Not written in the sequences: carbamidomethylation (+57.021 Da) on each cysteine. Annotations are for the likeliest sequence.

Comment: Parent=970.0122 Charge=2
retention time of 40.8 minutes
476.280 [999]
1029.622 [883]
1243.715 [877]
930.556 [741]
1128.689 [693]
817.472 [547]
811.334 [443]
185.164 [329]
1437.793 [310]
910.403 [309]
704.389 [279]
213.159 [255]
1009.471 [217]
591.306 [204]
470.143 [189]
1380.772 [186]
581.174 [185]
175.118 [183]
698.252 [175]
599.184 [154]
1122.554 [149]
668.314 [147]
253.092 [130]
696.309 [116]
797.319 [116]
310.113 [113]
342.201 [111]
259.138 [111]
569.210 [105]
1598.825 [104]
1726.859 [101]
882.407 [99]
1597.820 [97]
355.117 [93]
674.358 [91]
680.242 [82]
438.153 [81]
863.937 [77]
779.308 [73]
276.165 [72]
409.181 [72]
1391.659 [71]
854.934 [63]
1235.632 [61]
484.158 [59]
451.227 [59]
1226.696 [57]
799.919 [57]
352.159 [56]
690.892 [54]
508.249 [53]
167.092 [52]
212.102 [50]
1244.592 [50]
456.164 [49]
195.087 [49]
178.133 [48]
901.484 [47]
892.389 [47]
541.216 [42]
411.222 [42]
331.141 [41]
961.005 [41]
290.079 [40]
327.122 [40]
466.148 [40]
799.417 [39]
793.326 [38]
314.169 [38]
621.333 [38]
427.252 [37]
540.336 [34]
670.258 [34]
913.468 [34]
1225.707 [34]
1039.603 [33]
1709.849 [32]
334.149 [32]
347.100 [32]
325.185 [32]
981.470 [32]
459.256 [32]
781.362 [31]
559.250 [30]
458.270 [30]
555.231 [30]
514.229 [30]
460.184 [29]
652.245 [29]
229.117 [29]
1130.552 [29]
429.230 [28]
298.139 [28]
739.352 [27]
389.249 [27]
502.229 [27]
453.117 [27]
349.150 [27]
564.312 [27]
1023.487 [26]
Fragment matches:
175.118: y_1 +R
276.165: y_2 +T
389.249: y_3 +I
476.280: y_4 +S
591.306: y_5 +D
704.389: y_6 +L
817.472: y_7 +L
930.556: y_8 +I
1029.622: y_9 +V
1128.689: y_10 +V
1243.715: y_11 +D
1380.772: y_12 +H
690.892: y_12++
1437.793: y_13 +G
1597.820: y_14 +C
799.417: y_14++
1726.859: y_15 +E
863.937: y_15++
913.468: y_16++ +V
213.159: b_2 +LV
342.201: b_3 +E
502.229: b_4 +C
559.250: b_5 +G
696.309: b_6 +H
811.334: b_7 +D
910.403: b_8 +V
1009.471: b_9 +V
1122.554: b_10 +I
1235.632: b_11 +L
259.138: y_2-NH3
458.270: y_4-H2O
459.256: y_4-NH3
1225.707: y_11-H2O
1226.696: y_11-NH3
1709.849: y_15-NH3
854.934: y_15-H2O++
793.326: b_7-H2O
892.389: b_8-H2O
185.164: a_2
668.314: a_6
882.407: a_8
981.470: a_9
961.005: parent-H2O++
167.092: int. GH-CO
195.087: int. GH
229.117: int. VE
253.092: int. HD
290.079: int. EC
310.113: int. GHD
314.169: int. DVV
347.100: int. ECG
352.159: int. HDV
355.117: int. CGH
409.181: int. GHDV
427.252: int. DVVI
429.230: int. LLDS
451.227: int. HDVV
470.143: int. CGHD
484.158: int. ECGH
799.919: y_14++ isotope
1598.825: y_14 isotope
Best hit: LVECGHDVVILLDSITR
Reliability: firm, 99%
Could also be: none in contention
PTMs: only the fixed ones
Error: -7.5 ppm
Intensity explained: 83%
Bonds covered: 16 of 16
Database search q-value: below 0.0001
Order not shown by the fragments: none

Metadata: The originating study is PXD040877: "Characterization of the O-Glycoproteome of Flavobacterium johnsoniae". Taxon: Flavobacterium johnsoniae UW101. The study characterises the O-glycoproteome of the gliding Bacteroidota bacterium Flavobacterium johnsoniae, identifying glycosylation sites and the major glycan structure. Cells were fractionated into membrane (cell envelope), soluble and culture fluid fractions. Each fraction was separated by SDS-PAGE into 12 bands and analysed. Conditions of this sample: strain: UW101; material: soluble fraction; extract: SDS-PAGE gel bands, trypsin digest. Protease: trypsin. Measured on Orbitrap Fusion Lumos.